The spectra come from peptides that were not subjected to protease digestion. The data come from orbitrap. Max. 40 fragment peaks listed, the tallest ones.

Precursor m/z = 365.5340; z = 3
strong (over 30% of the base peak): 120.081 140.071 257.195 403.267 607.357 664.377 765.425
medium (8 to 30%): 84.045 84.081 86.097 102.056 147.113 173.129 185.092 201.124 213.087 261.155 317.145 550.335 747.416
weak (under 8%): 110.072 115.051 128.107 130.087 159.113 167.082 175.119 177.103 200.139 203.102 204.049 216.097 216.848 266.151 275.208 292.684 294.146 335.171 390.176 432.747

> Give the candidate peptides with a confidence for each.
{"ETVTGGFGAKK": "almost certain, 99%"}

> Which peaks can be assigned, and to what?
immonium E-H2O at 84.05 | immonium K-NH3 at 84.08 | a1 at 102.06 | internal-GG at 115.05 | immonium F at 120.08 | y1-NH3 at 130.09 | y1 at 147.11 | internal-TV-CO at 173.13 | internal-AK at 200.14 | internal-TV at 201.12 | a2 at 203.10 | b2-H2O at 213.09 | internal-TGG at 216.10 | y2 at 275.21 | y4 at 403.27 | y9^2+ at 432.75 | y5 at 550.34 | y6 at 607.36 | y7 at 664.38 | y8-H2O at 747.42 | y8 at 765.43

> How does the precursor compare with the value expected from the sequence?
The error is +3.1 ppm, given a calculated m/z of 365.5329.

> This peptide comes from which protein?
Coiled-coil domain-containing protein 86 (CCDC86, Q9H6F5), residues 203 to 213.

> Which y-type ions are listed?
y1, y2, y4, y5, y6, y7, y8 and y9.

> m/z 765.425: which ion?
The m/z 765.425 peak is y8, meaning the last 8 residues (TGGFGAKK), charge 1+.